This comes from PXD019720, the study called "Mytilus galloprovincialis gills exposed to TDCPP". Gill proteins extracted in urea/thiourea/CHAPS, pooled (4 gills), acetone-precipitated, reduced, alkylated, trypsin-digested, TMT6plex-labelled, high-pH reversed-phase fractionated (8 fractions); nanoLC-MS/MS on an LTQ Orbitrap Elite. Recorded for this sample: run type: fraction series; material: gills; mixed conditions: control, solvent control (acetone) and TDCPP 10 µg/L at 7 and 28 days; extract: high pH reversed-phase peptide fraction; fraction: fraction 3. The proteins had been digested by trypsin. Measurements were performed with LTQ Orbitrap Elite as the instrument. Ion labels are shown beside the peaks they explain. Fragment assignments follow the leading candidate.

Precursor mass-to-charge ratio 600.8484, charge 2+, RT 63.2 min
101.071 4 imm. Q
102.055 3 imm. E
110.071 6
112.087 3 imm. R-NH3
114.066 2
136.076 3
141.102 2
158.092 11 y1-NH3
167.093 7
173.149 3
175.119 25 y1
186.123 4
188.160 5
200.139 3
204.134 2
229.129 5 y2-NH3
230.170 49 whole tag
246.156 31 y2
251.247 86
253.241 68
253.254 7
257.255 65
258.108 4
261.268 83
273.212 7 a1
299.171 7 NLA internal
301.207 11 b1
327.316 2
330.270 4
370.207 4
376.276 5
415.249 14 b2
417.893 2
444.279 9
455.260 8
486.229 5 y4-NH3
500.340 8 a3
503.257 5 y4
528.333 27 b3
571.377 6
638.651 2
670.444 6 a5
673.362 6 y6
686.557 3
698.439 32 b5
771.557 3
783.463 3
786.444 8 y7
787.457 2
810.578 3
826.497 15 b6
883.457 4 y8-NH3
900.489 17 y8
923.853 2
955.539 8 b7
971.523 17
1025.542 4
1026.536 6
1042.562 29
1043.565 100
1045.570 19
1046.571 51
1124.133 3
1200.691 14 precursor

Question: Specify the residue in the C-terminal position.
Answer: Arginine [R].

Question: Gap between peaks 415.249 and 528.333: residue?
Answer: Gap 113.084: leucine or isoleucine (L/I), residue mass 113.084.

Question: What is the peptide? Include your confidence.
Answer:
  (tmt)-ANLAVQEAR (almost certain, 99%)